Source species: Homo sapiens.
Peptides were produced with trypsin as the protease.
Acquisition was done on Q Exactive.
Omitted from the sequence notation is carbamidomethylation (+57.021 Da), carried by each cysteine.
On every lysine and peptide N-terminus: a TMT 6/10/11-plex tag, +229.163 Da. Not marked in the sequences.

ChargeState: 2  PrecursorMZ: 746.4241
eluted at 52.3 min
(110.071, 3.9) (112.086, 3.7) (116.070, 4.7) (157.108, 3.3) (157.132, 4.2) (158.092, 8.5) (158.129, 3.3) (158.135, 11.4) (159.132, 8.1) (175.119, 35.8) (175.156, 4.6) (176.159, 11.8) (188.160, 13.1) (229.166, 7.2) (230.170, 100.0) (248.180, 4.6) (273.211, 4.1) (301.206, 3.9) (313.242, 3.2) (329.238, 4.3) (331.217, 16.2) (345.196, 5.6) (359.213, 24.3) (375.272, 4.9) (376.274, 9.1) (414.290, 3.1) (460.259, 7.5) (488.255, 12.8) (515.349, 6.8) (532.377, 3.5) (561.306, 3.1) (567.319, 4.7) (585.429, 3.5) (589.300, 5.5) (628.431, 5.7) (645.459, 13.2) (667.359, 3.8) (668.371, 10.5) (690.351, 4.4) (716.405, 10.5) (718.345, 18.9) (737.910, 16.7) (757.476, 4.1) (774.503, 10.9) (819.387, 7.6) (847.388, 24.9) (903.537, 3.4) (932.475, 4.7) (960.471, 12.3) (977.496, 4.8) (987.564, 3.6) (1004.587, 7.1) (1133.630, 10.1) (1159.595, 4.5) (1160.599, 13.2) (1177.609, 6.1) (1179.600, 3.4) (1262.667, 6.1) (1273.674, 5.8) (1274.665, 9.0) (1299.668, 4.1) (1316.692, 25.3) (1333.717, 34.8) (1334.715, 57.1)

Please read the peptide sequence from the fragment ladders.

The precursor at m/z 746.4241 with charge 2+ has a neutral mass of 1490.834 Da.

In the y series, reading runs from the C-terminus and begins at water plus a proton (19.018):
y1 175.119: +156.101 = R
y2 532.377: +357.258 = K(+229.16)
y3 645.459: +113.082 = L/I
y4 774.503: +129.044 = E
y5 903.537: +129.034 = E
y6 1004.587: +101.050 = T
y7 1133.630: +129.043 = E
Taking the last y ion from MH+ leaves 358.21 = E with the terminal +229.16

Start at 1.007 (a proton) and follow the b series from the N-terminus:
b1 359.213: +358.206 = E with the terminal +229.16
b2 488.255: +129.042 = E
b3 589.300: +101.045 = T
b4 718.345: +129.045 = E
b5 847.388: +129.043 = E
b6 960.471: +113.083 = L/I
Gap from the last b ion to MH+ - H2O: 513.36 = a gap consistent with K(+229.16) + R

The matched sequence, EETEELKR, has a theoretical mass of 1490.835 Da. Telling L from I takes more than these masses.

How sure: 99%
Marked peaks: 175.119 (y1), 532.377 (y2), 645.459 (y3), 774.503 (y4), 903.537 (y5), 1004.587 (y6), 1133.630 (y7), 567.319 (y7(2+)), 359.213 (b1), 488.255 (b2), 589.300 (b3), 718.345 (b4), 847.388 (b5), 960.471 (b6), 157.108 (y1-H2O), 158.092 (y1-NH3), 515.349 (y2-NH3), 628.431 (y3-NH3), 757.476 (y4-NH3), 987.564 (y6-NH3), 331.217 (a1), 460.259 (a2), 561.306 (a3), 690.351 (a4), 819.387 (a5), 932.475 (a6), 737.910 (p-NH3(2+)), 112.086 (R-NH3 immonium), 230.170 (intact tag)